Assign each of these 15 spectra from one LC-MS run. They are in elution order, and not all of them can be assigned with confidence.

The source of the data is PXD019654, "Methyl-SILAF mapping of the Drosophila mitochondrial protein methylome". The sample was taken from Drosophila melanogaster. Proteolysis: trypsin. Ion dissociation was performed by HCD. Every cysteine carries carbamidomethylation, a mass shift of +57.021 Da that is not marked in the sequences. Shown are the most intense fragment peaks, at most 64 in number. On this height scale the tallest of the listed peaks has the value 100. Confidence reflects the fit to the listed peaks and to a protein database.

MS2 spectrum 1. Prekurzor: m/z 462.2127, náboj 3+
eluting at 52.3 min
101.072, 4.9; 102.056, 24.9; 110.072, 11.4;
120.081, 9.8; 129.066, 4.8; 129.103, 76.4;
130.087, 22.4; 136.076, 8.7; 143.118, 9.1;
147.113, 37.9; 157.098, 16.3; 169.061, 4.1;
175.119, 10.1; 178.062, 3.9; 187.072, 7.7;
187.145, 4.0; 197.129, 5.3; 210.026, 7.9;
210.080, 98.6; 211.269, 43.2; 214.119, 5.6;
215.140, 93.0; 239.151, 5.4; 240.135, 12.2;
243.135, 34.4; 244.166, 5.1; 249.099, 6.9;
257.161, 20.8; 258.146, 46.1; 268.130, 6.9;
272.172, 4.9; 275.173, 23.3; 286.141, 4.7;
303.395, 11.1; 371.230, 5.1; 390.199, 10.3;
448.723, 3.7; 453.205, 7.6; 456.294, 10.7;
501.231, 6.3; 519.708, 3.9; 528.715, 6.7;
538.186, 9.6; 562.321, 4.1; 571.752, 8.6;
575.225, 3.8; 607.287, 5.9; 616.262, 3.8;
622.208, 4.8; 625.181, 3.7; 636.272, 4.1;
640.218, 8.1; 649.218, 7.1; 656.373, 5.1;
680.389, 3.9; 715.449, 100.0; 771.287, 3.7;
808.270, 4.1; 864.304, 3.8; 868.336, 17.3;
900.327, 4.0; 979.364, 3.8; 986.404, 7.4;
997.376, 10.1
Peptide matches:
* LEGVETTNEDQK + a sodium ion in place of a proton (+21.982 Da) (site open)	strong
Protein's organism: Drosophila melanogaster
Assignments: 215.140 a2, 129.103 y1-H2O, 258.146 y2-NH3, 147.113 y1, 243.135 b2, 102.056 imm E, 275.173 y2, 130.087 y1-NH3, 257.161 y2-H2O, 390.199 y3, 571.752 y10++, 986.404 y8, 268.130 int. EGV-H2O, 101.072 imm Q, 286.141 int. EGV, 636.272 y11++

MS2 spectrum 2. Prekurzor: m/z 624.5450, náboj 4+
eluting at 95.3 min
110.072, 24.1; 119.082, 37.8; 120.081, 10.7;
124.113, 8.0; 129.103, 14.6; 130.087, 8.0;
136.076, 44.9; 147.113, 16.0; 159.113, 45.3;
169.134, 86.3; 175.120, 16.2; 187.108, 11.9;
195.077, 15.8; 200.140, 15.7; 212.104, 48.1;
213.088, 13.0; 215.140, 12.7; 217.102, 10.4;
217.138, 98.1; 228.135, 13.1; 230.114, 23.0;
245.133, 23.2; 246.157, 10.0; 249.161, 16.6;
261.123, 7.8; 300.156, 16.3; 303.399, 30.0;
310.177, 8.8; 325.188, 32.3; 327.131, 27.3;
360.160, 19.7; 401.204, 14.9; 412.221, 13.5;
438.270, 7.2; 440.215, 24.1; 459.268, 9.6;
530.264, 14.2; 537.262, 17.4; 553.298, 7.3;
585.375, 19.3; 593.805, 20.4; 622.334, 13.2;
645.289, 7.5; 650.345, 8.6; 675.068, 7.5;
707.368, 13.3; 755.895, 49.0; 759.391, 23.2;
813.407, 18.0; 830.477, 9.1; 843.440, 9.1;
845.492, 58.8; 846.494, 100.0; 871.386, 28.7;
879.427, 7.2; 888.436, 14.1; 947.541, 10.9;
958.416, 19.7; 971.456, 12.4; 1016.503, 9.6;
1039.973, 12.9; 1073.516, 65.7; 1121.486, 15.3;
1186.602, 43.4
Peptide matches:
* TQSVSETDKFLHYSPEDGYYK as its M+1 isotope	strong
Calculated mass: 2493.1336 Da | Bonds covered: 9 of 20 | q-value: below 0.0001 | Protein's organism: Drosophila melanogaster
Assignments: 212.104 b2-H2O, 136.076 imm Y, 871.386 y7, 110.072 imm H, 230.114 b2, 958.416 y8, 147.113 y1, 1121.486 y9, 129.103 y1-H2O, 530.264 y4, 213.088 b2-NH3, 1039.973 y17++, 120.081 imm F, 310.177 y2, 130.087 y1-NH3, 645.289 y5

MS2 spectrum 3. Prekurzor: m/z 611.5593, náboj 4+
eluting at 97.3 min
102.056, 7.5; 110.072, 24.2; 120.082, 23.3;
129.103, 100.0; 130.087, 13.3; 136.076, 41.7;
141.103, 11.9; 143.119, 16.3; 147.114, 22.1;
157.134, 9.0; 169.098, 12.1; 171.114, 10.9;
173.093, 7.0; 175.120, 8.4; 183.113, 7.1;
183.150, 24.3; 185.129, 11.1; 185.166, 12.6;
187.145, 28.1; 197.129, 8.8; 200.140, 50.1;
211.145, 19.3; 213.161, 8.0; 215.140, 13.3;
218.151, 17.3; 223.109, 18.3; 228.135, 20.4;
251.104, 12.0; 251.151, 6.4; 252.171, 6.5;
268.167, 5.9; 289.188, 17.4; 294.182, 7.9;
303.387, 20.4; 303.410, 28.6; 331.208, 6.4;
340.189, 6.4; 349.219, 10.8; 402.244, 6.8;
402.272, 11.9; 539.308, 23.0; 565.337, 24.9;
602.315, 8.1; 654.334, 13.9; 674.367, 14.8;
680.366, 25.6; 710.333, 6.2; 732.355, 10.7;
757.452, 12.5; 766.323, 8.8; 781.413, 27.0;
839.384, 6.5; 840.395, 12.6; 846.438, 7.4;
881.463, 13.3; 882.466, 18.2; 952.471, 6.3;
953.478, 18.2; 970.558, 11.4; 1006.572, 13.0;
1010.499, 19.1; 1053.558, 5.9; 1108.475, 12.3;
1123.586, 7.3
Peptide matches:
* NLKPEECLHIGDGPTTDYLAAK as its M+1 isotope	strong
Calculated mass: 2441.1897 Da | Bonds covered: 10 of 21 | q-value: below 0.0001 | Protein's organism: Drosophila melanogaster
Assignments: 129.103 y1-H2O, 200.140 a2, 136.076 imm Y, 781.413 y7, 680.366 y6, 565.337 y5, 110.072 imm H, 147.114 y1, 228.135 b2, 882.466 y8, 289.188 y3, 218.151 y2, 130.087 y1-NH3, 402.272 y4, 732.355 b13++, 766.323 int. PEECLH, 102.056 imm E

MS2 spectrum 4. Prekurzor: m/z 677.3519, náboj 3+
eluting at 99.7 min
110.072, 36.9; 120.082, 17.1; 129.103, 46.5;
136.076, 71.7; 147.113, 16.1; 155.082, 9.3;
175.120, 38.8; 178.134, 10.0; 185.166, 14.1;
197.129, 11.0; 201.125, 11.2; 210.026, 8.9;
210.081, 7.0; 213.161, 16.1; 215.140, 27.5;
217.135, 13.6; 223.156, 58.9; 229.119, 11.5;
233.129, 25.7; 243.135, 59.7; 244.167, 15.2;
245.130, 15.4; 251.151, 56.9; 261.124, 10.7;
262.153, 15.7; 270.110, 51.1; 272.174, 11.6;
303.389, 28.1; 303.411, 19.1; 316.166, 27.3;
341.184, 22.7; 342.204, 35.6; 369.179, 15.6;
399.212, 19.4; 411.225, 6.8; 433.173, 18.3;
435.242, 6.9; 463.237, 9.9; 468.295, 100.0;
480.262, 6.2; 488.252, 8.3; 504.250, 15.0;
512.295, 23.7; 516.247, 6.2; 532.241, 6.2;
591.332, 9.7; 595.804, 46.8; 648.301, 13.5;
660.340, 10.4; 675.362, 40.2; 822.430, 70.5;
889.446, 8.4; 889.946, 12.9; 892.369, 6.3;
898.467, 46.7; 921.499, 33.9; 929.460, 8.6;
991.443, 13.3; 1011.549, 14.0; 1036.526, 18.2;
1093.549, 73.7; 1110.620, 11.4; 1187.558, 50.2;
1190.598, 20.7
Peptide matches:
* HLPFAFKPVVEDSSSPDR as its M+2 isotope	moderate
Assignments: 223.156 a2, 251.151 b2, 1187.558 y11, 175.120 y1, 110.072 imm H, 921.499 b8-NH3, 316.166 int. PFA, 120.082 imm F, 648.301 y6, 991.443 y9, 889.946 y16++ isotope, 463.237 int. PFAF, 591.332 int. PFAFK, 889.446 y16++, 892.369 y8

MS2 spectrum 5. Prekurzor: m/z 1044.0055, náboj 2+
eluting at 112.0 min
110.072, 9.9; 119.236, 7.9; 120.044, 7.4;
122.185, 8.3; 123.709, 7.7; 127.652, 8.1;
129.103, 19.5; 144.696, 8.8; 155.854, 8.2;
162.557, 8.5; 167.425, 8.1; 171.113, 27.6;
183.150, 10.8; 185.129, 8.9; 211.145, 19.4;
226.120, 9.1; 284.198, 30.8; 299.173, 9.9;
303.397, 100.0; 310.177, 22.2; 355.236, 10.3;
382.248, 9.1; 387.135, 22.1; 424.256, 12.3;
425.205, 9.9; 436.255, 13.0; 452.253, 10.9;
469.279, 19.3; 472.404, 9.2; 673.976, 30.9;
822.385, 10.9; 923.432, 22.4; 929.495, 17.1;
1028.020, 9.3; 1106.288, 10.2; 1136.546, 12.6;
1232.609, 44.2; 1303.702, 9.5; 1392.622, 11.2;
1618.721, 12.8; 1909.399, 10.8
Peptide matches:
* AVLANPECPPQIDWAN(deam)YK	strong
Calculated mass: 2085.9830 Da | Bonds covered: 8 of 17 | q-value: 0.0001 | Protein's organism: Drosophila melanogaster
Assignments: 1232.609 y10, 284.198 b3, 171.113 b2, 310.177 y2, 387.135 int. PEC, 129.103 y1-H2O, 469.279 b5, 436.255 int. PPQI, 1618.721 y13, 1392.622 y11, 452.253 b5-NH3, 355.236 b4, 299.173 int. LAN, 425.205 y3

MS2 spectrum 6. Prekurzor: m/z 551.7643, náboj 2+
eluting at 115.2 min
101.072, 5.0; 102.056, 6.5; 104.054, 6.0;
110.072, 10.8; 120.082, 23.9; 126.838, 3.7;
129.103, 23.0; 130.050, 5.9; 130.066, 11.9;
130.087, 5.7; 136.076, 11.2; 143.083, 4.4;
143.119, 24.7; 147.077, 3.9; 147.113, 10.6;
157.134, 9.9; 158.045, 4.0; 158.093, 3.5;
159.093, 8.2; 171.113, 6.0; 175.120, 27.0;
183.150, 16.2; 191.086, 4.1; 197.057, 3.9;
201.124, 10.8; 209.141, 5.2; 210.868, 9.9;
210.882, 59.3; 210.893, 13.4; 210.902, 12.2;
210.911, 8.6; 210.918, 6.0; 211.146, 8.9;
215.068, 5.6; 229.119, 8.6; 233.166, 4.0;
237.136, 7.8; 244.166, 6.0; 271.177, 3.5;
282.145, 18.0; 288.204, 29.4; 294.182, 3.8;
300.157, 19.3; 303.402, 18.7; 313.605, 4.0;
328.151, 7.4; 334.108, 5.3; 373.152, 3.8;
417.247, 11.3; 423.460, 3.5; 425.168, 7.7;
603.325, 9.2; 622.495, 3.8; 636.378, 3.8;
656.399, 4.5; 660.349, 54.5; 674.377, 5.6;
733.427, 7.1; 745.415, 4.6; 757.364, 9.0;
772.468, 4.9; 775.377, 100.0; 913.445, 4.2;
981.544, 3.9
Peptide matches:
* (fo)-EGIDGWEIR	strong
Calculated mass: 1101.5091 Da | Bonds covered: 8 of 8 | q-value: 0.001 | Protein's organism: Drosophila melanogaster
Assignments: 775.377 y6, 660.349 y5, 288.204 y2, 175.120 y1, 143.119 int. GI-CO, 300.157 a3, 417.247 y3, 201.124 int. ID-CO, 603.325 y4, 757.364 y6-H2O, 229.119 int. ID, 159.093 imm W, 425.168 b4-H2O, 328.151 b3, 102.056 imm E, 171.113 int. GI, 130.050 a1, 215.068 b2, 158.045 b1, 197.057 b2-H2O, 373.152 int. GWE, 271.177 y2-NH3, 158.093 y1-NH3

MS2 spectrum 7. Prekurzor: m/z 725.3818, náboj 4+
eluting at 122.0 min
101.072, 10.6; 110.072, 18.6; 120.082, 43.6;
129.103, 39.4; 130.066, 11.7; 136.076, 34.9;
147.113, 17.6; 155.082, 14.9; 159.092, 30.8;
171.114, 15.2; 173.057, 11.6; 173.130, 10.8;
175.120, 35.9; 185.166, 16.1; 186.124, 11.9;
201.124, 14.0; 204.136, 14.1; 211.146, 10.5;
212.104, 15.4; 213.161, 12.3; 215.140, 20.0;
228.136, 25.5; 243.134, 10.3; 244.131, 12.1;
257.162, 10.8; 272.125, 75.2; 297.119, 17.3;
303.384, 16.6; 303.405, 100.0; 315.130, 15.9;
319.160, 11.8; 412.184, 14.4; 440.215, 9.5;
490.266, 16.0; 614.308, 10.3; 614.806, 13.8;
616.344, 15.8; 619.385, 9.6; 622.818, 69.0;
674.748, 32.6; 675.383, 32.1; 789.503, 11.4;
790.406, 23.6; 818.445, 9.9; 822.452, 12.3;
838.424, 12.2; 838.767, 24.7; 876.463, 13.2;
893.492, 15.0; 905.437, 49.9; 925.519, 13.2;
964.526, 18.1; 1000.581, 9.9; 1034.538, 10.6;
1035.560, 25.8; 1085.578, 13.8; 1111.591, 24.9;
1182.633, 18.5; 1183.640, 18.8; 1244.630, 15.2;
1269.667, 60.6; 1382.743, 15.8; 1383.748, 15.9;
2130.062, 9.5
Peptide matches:
* GDVLSAWSGIRPLVSDPNKDDTQSLAR as its M+1 isotope	strong
Calculated mass: 2896.4679 Da | Bonds covered: 8 of 26 | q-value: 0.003 | Protein's organism: Drosophila melanogaster
Assignments: 272.125 b3, 622.818 y11++, 905.437 y8, 175.120 y1, 675.383 y6, 159.092 imm W, 790.406 y7, 1244.630 y11, 614.806 y11-NH3++ isotope, 838.424 y23+++, 244.131 a3, 173.057 b2, 101.072 imm Q, 614.308 y11-NH3++

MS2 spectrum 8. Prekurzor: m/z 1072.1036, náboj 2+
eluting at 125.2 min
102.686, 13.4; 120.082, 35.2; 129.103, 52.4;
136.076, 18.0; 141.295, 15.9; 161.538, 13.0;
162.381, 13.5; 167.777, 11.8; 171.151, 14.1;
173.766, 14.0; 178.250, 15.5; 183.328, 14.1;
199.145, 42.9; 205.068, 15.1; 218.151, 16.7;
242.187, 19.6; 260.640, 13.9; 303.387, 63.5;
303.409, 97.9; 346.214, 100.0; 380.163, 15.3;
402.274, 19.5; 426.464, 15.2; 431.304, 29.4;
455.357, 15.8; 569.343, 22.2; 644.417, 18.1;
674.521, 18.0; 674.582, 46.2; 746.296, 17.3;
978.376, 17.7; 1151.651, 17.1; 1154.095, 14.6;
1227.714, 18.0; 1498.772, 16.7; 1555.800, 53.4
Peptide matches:
* VVFIKGPENSGLEDAALALAK as its M+1 isotope	strong
Calculated mass: 2141.1732 Da | Bonds covered: 6 of 20 | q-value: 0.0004 | Protein's organism: Drosophila melanogaster
Assignments: 346.214 b3, 1555.800 y16, 129.103 y1-H2O, 199.145 b2, 120.082 imm F, 402.274 y4, 644.417 b6, 218.151 y2, 1498.772 y15, 171.151 a2

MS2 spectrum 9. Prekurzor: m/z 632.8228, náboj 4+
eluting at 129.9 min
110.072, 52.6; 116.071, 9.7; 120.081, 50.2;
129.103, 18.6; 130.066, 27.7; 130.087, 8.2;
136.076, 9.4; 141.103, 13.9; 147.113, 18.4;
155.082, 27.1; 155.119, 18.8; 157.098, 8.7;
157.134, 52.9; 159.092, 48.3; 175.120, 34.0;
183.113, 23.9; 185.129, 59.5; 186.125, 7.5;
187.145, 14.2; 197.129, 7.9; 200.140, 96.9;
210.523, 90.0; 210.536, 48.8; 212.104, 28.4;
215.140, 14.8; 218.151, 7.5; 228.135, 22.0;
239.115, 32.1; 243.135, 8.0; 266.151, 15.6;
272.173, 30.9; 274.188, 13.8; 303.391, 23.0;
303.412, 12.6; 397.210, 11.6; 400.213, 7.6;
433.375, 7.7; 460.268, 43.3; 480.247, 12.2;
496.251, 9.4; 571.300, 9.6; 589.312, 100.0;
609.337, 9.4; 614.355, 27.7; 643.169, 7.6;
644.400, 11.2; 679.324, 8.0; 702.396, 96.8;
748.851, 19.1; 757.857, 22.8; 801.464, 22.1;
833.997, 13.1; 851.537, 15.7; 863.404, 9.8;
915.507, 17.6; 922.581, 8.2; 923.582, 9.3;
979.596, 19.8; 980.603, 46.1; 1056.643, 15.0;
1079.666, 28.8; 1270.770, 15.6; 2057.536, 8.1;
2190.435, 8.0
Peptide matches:
* HTASVIFFHGSGDTGPNVLEWVR as its M+2 isotope	very strong
Calculated mass: 2525.2452 Da | Bonds covered: 11 of 22 | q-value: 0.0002 | Protein's organism: Drosophila melanogaster
Assignments: 589.312 y4, 702.396 y5, 110.072 imm H, 120.081 imm F, 159.092 imm W, 460.268 y3, 175.120 y1, 239.115 b2, 757.857 b15++, 801.464 y6, 748.851 b15-H2O++, 915.507 y7, 274.188 y2, 863.404 b17++, 571.300 y4-H2O, 496.251 b5, 609.337 b6

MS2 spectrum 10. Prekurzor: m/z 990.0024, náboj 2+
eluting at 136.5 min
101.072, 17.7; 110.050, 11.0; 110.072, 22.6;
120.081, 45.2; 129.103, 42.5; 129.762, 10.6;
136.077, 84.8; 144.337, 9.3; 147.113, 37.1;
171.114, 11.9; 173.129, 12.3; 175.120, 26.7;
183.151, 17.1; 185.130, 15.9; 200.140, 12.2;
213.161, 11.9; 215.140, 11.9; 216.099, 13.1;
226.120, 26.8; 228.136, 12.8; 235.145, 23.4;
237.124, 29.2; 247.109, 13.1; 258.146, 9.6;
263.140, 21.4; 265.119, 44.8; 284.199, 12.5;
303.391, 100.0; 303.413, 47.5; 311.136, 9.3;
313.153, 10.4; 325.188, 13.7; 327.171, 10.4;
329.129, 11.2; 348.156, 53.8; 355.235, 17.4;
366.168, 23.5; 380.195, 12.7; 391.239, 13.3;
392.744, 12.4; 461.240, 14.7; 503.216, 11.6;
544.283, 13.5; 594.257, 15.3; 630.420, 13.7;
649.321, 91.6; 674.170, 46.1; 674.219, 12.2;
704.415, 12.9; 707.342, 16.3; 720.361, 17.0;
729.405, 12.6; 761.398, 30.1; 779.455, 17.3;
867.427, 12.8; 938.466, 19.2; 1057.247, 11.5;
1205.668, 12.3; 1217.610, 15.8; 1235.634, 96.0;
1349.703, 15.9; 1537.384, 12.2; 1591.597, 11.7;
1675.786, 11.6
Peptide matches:
* TYTYTLPTVAFAPFEEK as its M+1 isotope	very strong
Calculated mass: 1976.9771 Da | Bonds covered: 8 of 16 | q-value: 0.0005
Assignments: 1235.634 y11, 649.321 y5, 136.077 imm Y, 348.156 b3-H2O, 120.081 imm F, 265.119 b2, 129.103 y1-H2O, 147.113 y1, 237.124 a2, 366.168 b3, 938.466 y8, 720.361 y6, 247.109 b2-H2O, 867.427 y7, 503.216 int. PFEE, 258.146 y2-H2O

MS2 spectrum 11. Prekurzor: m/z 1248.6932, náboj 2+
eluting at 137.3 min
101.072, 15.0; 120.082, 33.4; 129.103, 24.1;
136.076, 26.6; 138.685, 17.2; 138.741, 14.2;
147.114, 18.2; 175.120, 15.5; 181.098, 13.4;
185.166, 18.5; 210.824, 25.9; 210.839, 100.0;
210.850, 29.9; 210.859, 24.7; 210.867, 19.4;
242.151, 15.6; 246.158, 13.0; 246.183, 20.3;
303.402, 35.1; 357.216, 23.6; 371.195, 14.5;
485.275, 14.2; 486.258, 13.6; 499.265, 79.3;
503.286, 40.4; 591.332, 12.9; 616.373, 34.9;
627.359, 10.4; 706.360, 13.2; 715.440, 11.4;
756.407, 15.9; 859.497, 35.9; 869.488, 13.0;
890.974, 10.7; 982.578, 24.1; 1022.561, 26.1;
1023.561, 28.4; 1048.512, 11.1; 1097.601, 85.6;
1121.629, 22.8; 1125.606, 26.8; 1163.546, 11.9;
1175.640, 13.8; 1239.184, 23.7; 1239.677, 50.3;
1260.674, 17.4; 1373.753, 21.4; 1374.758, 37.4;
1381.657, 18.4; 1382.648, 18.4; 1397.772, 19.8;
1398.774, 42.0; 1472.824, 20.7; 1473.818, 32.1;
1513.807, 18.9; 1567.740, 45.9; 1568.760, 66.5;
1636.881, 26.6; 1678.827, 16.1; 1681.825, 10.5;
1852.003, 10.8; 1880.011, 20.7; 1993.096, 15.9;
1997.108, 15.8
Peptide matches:
* NRLDKELIDYIVYGSVIQEVK as its M+2 isotope	very strong
Calculated mass: 2493.3479 Da | Bonds covered: 15 of 20 | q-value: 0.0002 | Protein's organism: Drosophila melanogaster
Assignments: 1097.601 b9, 499.265 b4, 1239.677 prec-NH3++ isotope, 1398.774 y12 isotope, 503.286 y4, 1374.758 b11 isotope, 859.497 y8, 616.373 y5, 1473.818 b12 isotope, 1023.561 y9 isotope, 136.076 imm Y, 1022.561 y9, 129.103 y1-H2O, 982.578 b8, 1239.184 prec-NH3++, 357.216 y3-H2O, 1121.629 y10, 1373.753 b11, 1472.824 b12, 246.183 y2, 1397.772 y12, 147.114 y1, 1260.674 b10, 756.407 b6, 101.072 imm Q, 371.195 int. IQE, 485.275 y4-H2O, 486.258 y4-NH3, 869.488 b7, 715.440 y6, 627.359 b5

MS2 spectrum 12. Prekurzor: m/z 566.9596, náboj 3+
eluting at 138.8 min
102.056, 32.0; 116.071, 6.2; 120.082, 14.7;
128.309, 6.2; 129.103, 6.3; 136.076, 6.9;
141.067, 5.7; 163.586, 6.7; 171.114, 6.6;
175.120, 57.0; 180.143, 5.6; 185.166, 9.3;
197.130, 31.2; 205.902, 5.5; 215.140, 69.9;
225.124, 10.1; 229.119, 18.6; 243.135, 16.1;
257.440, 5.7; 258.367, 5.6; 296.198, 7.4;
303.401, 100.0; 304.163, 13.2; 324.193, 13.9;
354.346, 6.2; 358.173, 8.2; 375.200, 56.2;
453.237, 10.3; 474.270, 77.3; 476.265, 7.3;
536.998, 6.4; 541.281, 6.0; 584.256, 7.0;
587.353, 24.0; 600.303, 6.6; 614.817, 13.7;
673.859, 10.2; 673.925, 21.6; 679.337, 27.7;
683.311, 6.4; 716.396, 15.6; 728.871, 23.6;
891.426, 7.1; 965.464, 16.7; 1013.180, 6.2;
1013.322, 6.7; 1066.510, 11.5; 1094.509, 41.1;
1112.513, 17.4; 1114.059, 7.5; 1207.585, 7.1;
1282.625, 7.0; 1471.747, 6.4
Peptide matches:
* ELVEFLTEEIVAER with a sodium ion in place of a proton (+21.982 Da); the site is not settled	strong
Assignments: 474.270 y4, 215.140 a2, 175.120 y1, 375.200 y3, 1094.509 b9-H2O, 102.056 a1, 679.337 y11++, 587.353 y5, 728.871 y12++, 229.119 int. VE, 1112.513 b9, 965.464 b8-H2O, 243.135 b2, 716.396 y6, 120.082 imm F, 324.193 b3-H2O, 614.817 y10++, 304.163 y2, 453.237 b4-H2O, 225.124 b2-H2O, 358.173 y3-NH3, 1207.585 b10-H2O, 171.114 int. VA, 600.303 b5-H2O, 541.281 y9++

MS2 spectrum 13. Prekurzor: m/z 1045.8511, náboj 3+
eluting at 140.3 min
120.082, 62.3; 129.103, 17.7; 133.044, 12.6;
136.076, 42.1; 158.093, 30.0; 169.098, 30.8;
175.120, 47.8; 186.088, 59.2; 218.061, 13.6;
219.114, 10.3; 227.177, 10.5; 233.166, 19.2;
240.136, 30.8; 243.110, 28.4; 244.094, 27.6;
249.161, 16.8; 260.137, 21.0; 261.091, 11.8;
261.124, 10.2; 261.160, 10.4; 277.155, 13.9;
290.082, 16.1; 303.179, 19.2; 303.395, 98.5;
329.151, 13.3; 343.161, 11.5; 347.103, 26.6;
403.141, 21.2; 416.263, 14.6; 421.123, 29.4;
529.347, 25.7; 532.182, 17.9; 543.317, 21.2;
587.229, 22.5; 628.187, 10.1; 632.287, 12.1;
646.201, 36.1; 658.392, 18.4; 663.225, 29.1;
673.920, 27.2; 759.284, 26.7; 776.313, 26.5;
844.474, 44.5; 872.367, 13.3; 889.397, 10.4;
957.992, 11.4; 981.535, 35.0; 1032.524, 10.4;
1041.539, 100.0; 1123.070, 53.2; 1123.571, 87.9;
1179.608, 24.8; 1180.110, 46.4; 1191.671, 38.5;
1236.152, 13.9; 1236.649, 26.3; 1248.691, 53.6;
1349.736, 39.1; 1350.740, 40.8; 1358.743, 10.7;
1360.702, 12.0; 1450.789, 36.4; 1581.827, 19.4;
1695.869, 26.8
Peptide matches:
* NAGCEMIIYPAAFNMTTGPLHWELLQR as its M+2 isotope	very strong
Calculated mass: 3132.4984 Da | Bonds covered: 21 of 26 | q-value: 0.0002 | Protein's organism: Drosophila melanogaster
Assignments: 1041.539 y18++, 1123.571 y19++ isotope, 120.082 imm F, 186.088 b2, 1248.691 y10, 1123.070 y19++, 175.120 y1, 1180.110 y20++ isotope, 844.474 y6, 136.076 imm Y, 1350.740 y11 isotope, 1349.736 y11, 1191.671 y9, 1450.789 y12, 646.201 b6-NH3, 981.535 y7, 240.136 int. PAA, 169.098 int. PA, 158.093 a2, 421.123 int. CEM, 663.225 b6, 243.110 b3, 1695.869 y14, 759.284 b7-NH3, 347.103 int. GCE, 776.313 b7, 1236.649 y21++ isotope, 529.347 y4, 1179.608 y20++, 403.141 b4, 1581.827 y13, 303.179 y2, 658.392 y5, 532.182 b5, 249.161 int. IY-CO, 290.082 int. CE, 416.263 y3, 277.155 int. IY, 1236.152 y21++, 218.061 int. GC, 872.367 b8-NH3, 133.044 imm C(cam), 632.287 int. PAAFNM, 261.091 int. EM, 227.177 int. II, 889.397 b8, 1032.524 y18-H2O++, 219.114 int. AF, 261.124 int. YP

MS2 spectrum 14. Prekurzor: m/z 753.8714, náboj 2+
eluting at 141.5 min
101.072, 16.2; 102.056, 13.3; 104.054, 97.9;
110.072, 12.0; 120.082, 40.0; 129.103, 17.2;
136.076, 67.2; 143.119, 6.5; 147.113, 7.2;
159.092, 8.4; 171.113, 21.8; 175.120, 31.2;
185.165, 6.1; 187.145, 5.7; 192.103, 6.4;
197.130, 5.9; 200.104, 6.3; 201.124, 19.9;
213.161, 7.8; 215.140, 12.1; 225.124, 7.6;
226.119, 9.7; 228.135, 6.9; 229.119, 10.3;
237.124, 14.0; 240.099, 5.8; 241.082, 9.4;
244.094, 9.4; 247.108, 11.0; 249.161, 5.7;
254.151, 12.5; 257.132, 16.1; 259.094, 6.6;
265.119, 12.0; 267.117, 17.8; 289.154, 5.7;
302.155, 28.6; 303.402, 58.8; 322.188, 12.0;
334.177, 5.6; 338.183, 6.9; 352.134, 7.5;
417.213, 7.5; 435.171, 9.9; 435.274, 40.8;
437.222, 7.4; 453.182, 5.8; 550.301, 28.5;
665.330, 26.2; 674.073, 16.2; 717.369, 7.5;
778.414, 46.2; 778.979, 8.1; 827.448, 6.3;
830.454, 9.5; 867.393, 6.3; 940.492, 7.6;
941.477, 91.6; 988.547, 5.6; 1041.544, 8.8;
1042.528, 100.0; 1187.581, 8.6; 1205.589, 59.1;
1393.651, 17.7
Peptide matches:
* LGMYTYLN(deam)DLFR	very strong
Calculated mass: 1505.7225 Da | Bonds covered: 11 of 11 | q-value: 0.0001 | Protein's organism: Drosophila melanogaster
Assignments: 1042.528 y8, 104.054 imm M, 941.477 y7, 136.076 imm Y, 1205.589 y9, 778.414 y6, 435.274 y3, 120.082 imm F, 175.120 y1, 302.155 b3, 550.301 y4, 665.330 y5, 171.113 b2, 201.124 int. LN(deam)-CO, 1393.651 y11, 237.124 int. YT-CO, 265.119 int. YT, 322.188 y2, 247.108 int. YT-H2O, 229.119 int. LN(deam), 1187.581 y9-H2O, 352.134 int. GMY, 143.119 a2, 453.182 int. GMYT

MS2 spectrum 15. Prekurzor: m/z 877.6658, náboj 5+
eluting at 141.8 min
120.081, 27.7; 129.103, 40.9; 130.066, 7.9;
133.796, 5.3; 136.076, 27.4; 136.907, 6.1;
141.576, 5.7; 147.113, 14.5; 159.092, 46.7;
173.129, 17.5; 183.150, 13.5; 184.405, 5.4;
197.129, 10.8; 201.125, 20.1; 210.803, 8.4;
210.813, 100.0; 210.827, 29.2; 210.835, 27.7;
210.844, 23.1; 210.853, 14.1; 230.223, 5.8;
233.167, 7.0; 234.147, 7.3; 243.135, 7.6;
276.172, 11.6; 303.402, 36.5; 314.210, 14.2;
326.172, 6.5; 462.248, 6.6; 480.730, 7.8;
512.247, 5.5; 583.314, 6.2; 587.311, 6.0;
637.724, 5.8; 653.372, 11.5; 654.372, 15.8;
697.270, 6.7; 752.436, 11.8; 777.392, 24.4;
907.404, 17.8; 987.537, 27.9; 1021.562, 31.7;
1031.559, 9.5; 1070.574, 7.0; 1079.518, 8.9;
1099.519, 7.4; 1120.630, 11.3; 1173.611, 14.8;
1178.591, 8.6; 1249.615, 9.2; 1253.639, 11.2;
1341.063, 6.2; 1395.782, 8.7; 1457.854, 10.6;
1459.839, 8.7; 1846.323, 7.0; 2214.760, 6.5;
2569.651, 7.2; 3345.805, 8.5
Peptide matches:
* VTDPHNLPLWLTVN(deam)GDLKQNGCTADLIFKVPDIISYVSK as its M+2 isotope	weak
* VTDPHNLPLWLTVNGDLKQN(deam)GCTADLIFKVPDIISYVSK as its M+2 isotope	weak
Assignments (first sequence): 159.092 imm W, 129.103 y1-H2O, 1021.562 y9, 987.537 b9, 120.081 imm F, 136.076 imm Y, 777.392 b7, 201.125 b2, 173.129 a2, 1173.611 b10, 147.113 y1, 314.210 int. LTV, 1120.630 y10, 1395.782 y12, 234.147 y2, 1070.574 y29+++, 462.248 int. PHNL, 326.172 int. PDI, 583.314 y5, 587.311 b10++